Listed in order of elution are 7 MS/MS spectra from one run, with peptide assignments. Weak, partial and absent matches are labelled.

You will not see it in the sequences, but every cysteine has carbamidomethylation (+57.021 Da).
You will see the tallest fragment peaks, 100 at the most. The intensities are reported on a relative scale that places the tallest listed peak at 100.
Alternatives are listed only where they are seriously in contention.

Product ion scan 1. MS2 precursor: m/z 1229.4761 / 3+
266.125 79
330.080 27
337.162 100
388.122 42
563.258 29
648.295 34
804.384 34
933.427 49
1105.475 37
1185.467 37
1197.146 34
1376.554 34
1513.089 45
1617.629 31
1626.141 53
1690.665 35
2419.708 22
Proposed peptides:
* AHGAPEPEGEDEKSGPCSSSSDSDS[+79.9663]GDEGVSQEER isolated at M+1 (prob. 40%)
* AHGAPEPEGEDEKSGPCSSSSDS[+79.9663]DSGDEGVSQEER isolated at M+1 (prob. 15%)
The doubt is over which residue is modified.
Measured neutral mass: 3685.406 Da (M+1 peak)
Assignments for the first candidate: {"b4": 337.162, "b3": 266.125, "y31-H3PO4++": 1626.141, "y8": 933.427, "y29-H3PO4++": 1513.089, "y10": 1105.475, "y13-H3PO4": 1376.554, "y7": 804.384, "y5": 648.295, "b6": 563.258}

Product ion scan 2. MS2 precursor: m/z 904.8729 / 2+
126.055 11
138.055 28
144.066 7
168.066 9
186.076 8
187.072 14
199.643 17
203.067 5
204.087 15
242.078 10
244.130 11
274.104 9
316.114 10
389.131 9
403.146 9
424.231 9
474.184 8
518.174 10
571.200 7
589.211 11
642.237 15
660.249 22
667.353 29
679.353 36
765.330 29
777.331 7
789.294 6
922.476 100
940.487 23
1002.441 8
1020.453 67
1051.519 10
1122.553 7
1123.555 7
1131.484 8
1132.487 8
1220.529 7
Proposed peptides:
* DSGEEAAEPSAPSRT[+79.9663]PQ (prob. 80%)
* DSGEEAAEPSAPS[+79.9663]RTPQ (prob. 20%)
The doubt is over which residue is modified.
Taxon: Homo sapiens
Measured neutral mass: 1807.731 Da
Assignments for the first candidate: {"y9-H3PO4": 922.476, "y9": 1020.453, "y6-H3PO4": 667.353, "y6": 765.330, "b7": 660.249, "b7-H2O": 642.237, "internal GE": 187.072, "b6": 589.211, "y2": 244.130, "internal GEE": 316.114, "y10-H3PO4": 1051.519, "b5": 518.174, "b3-H2O": 242.078, "b4": 389.131, "internal SGEE": 403.146, "internal SGE": 274.104, "y9-H2O": 1002.441, "y10-H2O isotope": 1132.487, "y10-H2O": 1131.484, "y11-H3PO4 isotope": 1123.555, "y11-H3PO4": 1122.553, "y11": 1220.529, "b6-H2O": 571.200, "b8": 789.294, "b2": 203.067}

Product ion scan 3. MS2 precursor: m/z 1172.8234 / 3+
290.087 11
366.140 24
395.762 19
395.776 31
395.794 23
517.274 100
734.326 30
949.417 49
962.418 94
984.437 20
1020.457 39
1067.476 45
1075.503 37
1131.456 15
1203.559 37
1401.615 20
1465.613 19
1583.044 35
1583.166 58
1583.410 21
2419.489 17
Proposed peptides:
* LQGTSSHSADT[+79.9663]PEASLDSGEGPSGM[+15.9949]ASQGCPSASR isolated at M+1 (prob. 35%)
* LQGTSSHSADTPEAS[+79.9663]LDSGEGPSGM[+15.9949]ASQGCPSASR isolated at M+1 (prob. 10%)
* LQGTSSHSADTPEASLDS[+79.9663]GEGPSGM[+15.9949]ASQGCPSASR isolated at M+1 (prob. 10%)
The doubt is over which residue is modified.
Measured neutral mass: 3515.448 Da (M+1 peak)
Assignments for the first candidate: {"y5": 517.274, "y9": 949.417, "b11-H3PO4": 1067.476, "y10": 1020.457, "y7": 734.326, "b10": 984.437, "y15-CH4SO": 1401.615, "y15": 1465.613}

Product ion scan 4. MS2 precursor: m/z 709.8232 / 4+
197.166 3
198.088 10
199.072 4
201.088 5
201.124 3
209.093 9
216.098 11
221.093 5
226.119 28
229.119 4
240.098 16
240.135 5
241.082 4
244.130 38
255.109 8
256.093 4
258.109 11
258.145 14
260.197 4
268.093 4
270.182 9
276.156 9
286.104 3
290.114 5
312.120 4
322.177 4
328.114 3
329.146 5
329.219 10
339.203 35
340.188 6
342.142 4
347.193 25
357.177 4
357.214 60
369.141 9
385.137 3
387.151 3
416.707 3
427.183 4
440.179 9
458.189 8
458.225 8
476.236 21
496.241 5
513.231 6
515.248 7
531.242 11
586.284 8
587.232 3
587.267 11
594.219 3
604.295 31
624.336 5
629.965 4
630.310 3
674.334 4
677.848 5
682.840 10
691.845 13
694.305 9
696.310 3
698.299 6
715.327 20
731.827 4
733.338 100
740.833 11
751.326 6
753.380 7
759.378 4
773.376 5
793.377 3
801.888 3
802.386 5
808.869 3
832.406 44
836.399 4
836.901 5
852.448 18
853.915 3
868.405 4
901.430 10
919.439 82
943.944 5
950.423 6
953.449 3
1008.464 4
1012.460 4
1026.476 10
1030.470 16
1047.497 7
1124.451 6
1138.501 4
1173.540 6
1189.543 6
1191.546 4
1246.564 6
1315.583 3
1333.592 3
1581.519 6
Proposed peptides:
* DKLPST[+79.9663]EVKEDSAYGSQSVEQEAEK isolated at M+2 (prob. 50%)
* DKLPS[+79.9663]TEVKEDSAYGSQSVEQEAEK isolated at M+2 (prob. 50%)
The doubt is over which residue is modified.
Taxon: Homo sapiens
Measured neutral mass: 2835.264 Da (M+2 peak)
Assignments for the first candidate: {"y6": 733.338, "y8": 919.439, "b3": 357.214, "y7": 832.406, "b2": 244.130, "b3-H2O": 339.203, "y5": 604.295, "b2-H2O": 226.119, "y3": 347.193, "y4": 476.236, "y6-H2O": 715.327, "b8-H3PO4": 852.448, "internal EQ-H2O": 240.098, "y9-NH3": 1030.470, "y2-H2O": 258.145, "b13-H3PO4++": 691.845, "y5-NH3": 587.267, "internal SQ": 216.098, "internal EQ": 258.109, "b13++": 740.833, "a3": 329.219, "y8-H2O": 901.430, "internal SQ-H2O": 198.088, "y2": 276.156, "internal EQE-H2O": 369.141, "y5-H2O": 586.284, "y4-H2O": 458.225, "internal EQEA": 458.189, "y9": 1047.497, "y9-H2O++": 515.248, "b7-H3PO4": 753.380, "b8": 950.423, "b3-NH3": 340.188, "b10-H2O": 1189.543, "y11-H2O": 1173.540, "internal YG": 221.093, "internal QEA": 329.146, "b6-H3PO4": 624.336, "internal EA": 201.088, "b14-H3PO4++": 773.376, "b15-H3PO4++ isotope": 802.386, "y11": 1191.546, "internal VEQ": 357.177, "b13-H2O++": 731.827, "internal EV": 229.119, "internal EQE": 387.151, "internal PST[+79.9663]EV": 594.219, "b15-H3PO4++": 801.888, "y7++": 416.707, "b12-H2O++": 696.310, "internal EV-CO": 201.124}

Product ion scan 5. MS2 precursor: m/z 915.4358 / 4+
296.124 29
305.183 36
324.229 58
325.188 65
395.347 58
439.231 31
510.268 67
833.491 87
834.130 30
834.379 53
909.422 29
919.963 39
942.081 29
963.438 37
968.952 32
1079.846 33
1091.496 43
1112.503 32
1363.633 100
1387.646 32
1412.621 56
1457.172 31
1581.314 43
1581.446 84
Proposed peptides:
* LPLPVQNAPSETSEEEPKRS[+79.9663]PAQQESNQAEASK isolated at M+2 (prob. 35%)
* LPLPVQNAPSETS[+79.9663]EEEPKRSPAQQESNQAEASK isolated at M+2 (prob. 15%)
* LPLPVQNAPSET[+79.9663]SEEEPKRSPAQQESNQAEASK isolated at M+2 (prob. 5%)
The doubt is over which residue is modified.
Measured neutral mass: 3657.714 Da (M+2 peak)
Assignments for the first candidate: {"y25-H3PO4++": 1363.633, "b8": 833.491, "internal PVQNA": 510.268, "internal PVQ": 325.188, "b3": 324.229, "y25++": 1412.621, "y30++++ isotope": 834.379, "y10": 1091.496, "y9": 963.438, "y3": 305.183, "y13": 1387.646, "internal PVQN": 439.231, "y30++++": 834.130, "y25+++": 942.081}

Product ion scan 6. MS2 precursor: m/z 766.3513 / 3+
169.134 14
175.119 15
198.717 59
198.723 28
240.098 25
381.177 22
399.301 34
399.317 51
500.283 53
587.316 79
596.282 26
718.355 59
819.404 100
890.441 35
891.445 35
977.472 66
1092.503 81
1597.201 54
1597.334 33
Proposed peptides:
* QQTQQVQS[+79.9663]PVDSATMSPVER isolated at M+1 (prob. 80%)
* QQT[+79.9663]QQVQSPVDSATMSPVER isolated at M+1 (prob. 10%)
The doubt is over which residue is modified.
Taxon: Homo sapiens
Measured neutral mass: 2296.032 Da (M+1 peak)
Assignments for the first candidate: {"y7": 819.404, "y10": 1092.503, "y5": 587.316, "y9": 977.472, "y6": 718.355, "y4": 500.283, "y8 isotope": 891.445, "y8": 890.441, "y11++": 596.282, "b2-NH3": 240.098, "y1": 175.119}

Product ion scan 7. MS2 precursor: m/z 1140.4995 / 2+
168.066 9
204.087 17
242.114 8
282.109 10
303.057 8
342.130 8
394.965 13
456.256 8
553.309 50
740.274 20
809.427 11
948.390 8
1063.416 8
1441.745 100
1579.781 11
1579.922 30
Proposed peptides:
* DDS[+79.9663]PDEVPSTFTVQQPPPSR isolated at M+1 (prob. 60%)
Measured neutral mass: 2278.984 Da (M+1 peak)
Assignments: {"y13": 1441.745, "y5": 553.309, "b7-H3PO4": 740.274, "y7": 809.427, "internal PDE": 342.130, "y4": 456.256}

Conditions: Derived from Homo sapiens. Digestion enzyme: trypsin. Run on Q Exactive HF, fragmented with HCD.